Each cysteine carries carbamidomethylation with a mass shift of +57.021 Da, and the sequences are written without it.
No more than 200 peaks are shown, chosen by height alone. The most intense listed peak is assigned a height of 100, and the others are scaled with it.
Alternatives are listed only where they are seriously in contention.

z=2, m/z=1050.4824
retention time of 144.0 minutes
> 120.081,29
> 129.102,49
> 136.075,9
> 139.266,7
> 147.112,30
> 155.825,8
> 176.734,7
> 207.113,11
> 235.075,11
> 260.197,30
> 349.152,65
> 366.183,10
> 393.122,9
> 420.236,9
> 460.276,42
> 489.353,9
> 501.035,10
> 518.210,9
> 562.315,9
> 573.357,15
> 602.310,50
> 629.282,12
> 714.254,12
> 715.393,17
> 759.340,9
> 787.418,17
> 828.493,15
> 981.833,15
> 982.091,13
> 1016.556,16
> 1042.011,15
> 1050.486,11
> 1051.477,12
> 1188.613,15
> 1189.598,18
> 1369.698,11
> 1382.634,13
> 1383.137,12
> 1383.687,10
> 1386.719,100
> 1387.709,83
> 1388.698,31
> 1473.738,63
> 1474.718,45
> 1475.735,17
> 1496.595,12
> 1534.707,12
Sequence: SFNMM[+15.9949]SPTGDNSELLAEIK
How sure: more likely than not
Other contenders: SFNM[+15.9949]MSPTGDNSELLAEIK - less likely
The doubt is over which residue is modified.
Protein's organism: Homo sapiens | Observed mass: 2098.950 Da
Fragment matches under the best match: imm. F (120.081); y1-H2O (129.102); y1 (147.112); a2 (207.113); internal M[+15.9949]S (235.075); y2 (260.197); b3 (349.152); internal NMM[+15.9949] (393.122); y4 (460.276); y5 (573.357); b6 (714.254); y9 (1016.556); parent++ (1050.486); y11 (1188.613); y13-NH3 (1369.698); y13 (1386.719); y14 (1473.738)

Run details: Source organism: Homo sapiens. Experimental condition: method: Q Exactive, LC-MS/MS. The protease used was trypsin. Fragmented by HCD.